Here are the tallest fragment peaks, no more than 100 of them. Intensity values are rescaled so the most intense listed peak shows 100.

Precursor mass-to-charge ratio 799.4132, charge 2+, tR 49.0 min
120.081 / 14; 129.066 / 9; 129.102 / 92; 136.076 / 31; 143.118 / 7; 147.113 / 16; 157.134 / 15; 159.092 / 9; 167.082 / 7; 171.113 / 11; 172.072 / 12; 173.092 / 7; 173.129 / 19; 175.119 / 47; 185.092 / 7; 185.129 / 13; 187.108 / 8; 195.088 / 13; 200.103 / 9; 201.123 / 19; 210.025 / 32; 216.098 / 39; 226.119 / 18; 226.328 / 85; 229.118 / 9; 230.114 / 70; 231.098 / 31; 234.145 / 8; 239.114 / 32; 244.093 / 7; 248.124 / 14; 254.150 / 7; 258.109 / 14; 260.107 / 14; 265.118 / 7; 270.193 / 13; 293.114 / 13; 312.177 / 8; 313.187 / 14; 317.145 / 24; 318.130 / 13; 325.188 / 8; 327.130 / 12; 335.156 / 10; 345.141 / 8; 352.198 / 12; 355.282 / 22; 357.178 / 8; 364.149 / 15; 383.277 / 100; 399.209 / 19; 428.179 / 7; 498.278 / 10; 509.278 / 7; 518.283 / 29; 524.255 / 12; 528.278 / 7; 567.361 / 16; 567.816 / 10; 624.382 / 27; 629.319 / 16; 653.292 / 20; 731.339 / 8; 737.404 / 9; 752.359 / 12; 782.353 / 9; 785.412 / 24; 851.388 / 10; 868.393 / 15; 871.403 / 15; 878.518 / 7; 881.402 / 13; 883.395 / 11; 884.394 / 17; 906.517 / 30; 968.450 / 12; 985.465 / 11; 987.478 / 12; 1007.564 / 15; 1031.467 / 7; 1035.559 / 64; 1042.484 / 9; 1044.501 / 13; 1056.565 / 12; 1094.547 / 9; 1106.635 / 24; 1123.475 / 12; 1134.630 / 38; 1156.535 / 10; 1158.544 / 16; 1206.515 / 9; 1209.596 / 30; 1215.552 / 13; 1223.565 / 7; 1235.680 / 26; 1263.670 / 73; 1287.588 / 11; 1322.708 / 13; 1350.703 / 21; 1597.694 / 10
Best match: RLLPSGPGQEVESQT
Certainty: 0.99
Competing matches: none close
PTMs: none | Formula: C67H112N20O25 | Mass error: +0.7 ppm | Bond coverage: 9 of 14 | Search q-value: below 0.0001 | Residues the ladder does not order: R1-L2, P4-S5, P7-Q9, Q14-T15
Ion assignments: 230.114 is y2-H2O; 231.098 is y2-NH3; 248.124 is y2; 270.193 is b2; 317.145 is y3-H2O; 318.130 is y3-NH3; 327.130 is ESQ-H2O internal; 335.156 is y3; 345.141 is ESQ internal; 355.282 is a3; 357.178 is QEV internal; 383.277 is b3; 509.278 is b10-H2O²⁺; 518.283 is b10²⁺; 567.361 is b5; 567.816 is b11²⁺; 624.382 is b6; 878.518 is a9; 906.517 is b9; 1007.564 is a10; 1031.467 is y10; 1035.559 is b10; 1106.635 is a11; 1134.630 is b11; 1215.552 is y12; 1235.680 is a12; 1263.670 is b12; 1322.708 is a13; 1350.703 is b13
Probably mixed in: LAQENGWGVM(+15.99)VSHR/2 at m/z 800.39, with 175.119 is y1; 185.129 is b2; 312.177 is y2; 313.187 is b3; 399.209 is y3; 498.278 is y4; 987.478 is y8; 1044.501 is y9; 1158.544 is y10; 1287.588 is y11

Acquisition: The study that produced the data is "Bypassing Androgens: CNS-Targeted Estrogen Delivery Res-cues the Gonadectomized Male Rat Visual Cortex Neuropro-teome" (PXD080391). Organism(s): Rattus norvegicus. The sample: strain: Brown Norway; material: visual cortex; treatment: orchiectomy. enzyme=trypsin. The experiment used Orbitrap Exploris 480 as its mass spectrometer.